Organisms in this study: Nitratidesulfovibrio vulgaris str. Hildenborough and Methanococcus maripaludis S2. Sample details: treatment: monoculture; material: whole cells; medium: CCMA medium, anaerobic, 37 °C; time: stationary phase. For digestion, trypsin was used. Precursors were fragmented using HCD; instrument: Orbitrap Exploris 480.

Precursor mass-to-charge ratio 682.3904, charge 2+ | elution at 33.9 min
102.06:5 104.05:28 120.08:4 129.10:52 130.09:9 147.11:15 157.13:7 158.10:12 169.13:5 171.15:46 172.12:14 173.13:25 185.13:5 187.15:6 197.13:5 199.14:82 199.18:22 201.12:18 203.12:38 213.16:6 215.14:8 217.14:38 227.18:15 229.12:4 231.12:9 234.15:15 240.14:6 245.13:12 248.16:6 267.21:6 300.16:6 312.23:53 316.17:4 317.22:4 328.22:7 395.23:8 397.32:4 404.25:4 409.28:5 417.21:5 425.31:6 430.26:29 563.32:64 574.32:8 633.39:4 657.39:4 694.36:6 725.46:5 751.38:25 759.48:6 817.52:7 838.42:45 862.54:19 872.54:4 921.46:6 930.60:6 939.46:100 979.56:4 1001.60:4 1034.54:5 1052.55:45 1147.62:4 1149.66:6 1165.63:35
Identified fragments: y9+ = 939.46; b2+ = 199.14; y5+ = 563.32; b3+ = 312.23; y1-H2O+ = 129.10; a2+ = 171.15; y8+ = 838.42; y10+ = 1052.55; y11+ = 1165.63; imm(M) = 104.05; y7+ = 751.38; int LL-CO = 199.18; y1+ = 147.11; int LL = 227.18; y1-NH3+ = 130.09; y11-H2O++ = 574.32; y3+ = 395.23; int LT = 215.14; int LLT = 328.22; y6+ = 694.36; int VL = 213.16; y2+ = 248.16; int LT-CO = 187.15; y9-H2O+ = 921.46; b4+ = 425.31; y10-H2O+ = 1034.54; int PAFT = 417.21; int LT-H2O = 197.13; imm(F) = 120.08; y11-H2O+ = 1147.62; a4+ = 397.32; int PAF = 316.17
Likeliest peptide: VVLLTSGMPAFTK
Match confidence: very high
Modified residues: none
Formula: C63H106N14O17S
Calculated mass: 1362.7581 Da
Matched intensity: 69%
Cleavages seen: 10 of 12
Protein: Carboxymuconolactone decarboxylase-like domain-containing protein (MMP1156, Q6LY37)
Position in protein: 84-96
Neutral mass: 1362.766 Da
Order not shown by the fragments: P9-A10